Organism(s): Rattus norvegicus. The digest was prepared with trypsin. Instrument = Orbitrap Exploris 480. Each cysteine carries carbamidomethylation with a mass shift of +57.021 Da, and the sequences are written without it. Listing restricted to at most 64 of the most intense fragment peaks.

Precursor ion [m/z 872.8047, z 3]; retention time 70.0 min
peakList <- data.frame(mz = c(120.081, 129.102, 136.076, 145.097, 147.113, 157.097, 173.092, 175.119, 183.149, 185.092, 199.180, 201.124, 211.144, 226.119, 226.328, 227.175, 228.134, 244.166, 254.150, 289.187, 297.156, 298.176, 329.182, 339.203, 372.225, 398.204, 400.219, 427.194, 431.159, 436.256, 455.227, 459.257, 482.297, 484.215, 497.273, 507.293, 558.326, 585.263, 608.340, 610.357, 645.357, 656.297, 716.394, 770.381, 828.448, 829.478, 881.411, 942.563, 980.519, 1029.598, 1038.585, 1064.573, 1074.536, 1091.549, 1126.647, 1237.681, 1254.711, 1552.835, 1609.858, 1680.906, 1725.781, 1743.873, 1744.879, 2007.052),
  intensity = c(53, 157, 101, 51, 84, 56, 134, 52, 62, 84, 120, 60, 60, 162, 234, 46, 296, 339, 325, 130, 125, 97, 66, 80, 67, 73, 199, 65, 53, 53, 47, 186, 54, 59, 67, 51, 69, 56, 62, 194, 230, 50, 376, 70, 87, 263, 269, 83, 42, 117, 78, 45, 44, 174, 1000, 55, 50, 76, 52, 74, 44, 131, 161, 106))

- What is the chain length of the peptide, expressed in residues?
  Length: 26 residues.

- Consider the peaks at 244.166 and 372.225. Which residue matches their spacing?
  The distance between the peaks is 128.059, which fits the residue mass of glutamine (Q), 128.059.

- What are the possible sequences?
  ATVQPLPQATGPSNQPSLLASVSQPK
ID confidence: 0.99
Alternative assignments: none in contention

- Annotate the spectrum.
  129.102: y1-H2O+, 145.097: a2+, 147.113: y1+, 157.097: internal-PS-CO, 173.092: b2+, 183.149: internal-PL-CO, 185.092: internal-PS, 199.180: internal-LL-CO, 201.124: internal-TV, 211.144: internal-PL, 226.119: internal-QP, 227.175: internal-LL, 228.134: internal-VQ, 244.166: y2+, 254.150: b3-H2O+, 297.156: internal-PQA, 298.176: internal-PSL, 329.182: internal-TVQ, 339.203: internal-QPL, 372.225: y3+, 398.204: internal-PQAT, 400.219: b4+, 427.194: internal-PSNQ, 436.256: internal-QPLP, 455.227: internal-PQATG, 459.257: y4+, 482.297: internal-PSLLA, 497.273: b5+, 507.293: internal-PLPQA, 558.326: y5+, 608.340: internal-PLPQAT, 610.357: b6+, 645.357: y6+, 716.394: y7+, 829.478: y8+, 942.563: y9+, 1029.598: y10+, 1064.573: b11+, 1126.647: y11+, 1237.681: y12-NH3+, 1254.711: y12+, 1552.835: y15+, 1609.858: y16+, 2007.052: y20+

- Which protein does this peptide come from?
  AP2-associated protein kinase 1 (Aak1, P0C1X8), residues 393 to 418; number of other genes with the same peptide: 1.

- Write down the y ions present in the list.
  y1, y2, y3, y4, y5, y6, y7, y8, y9, y10, y11, y12, y15, y16 and y20.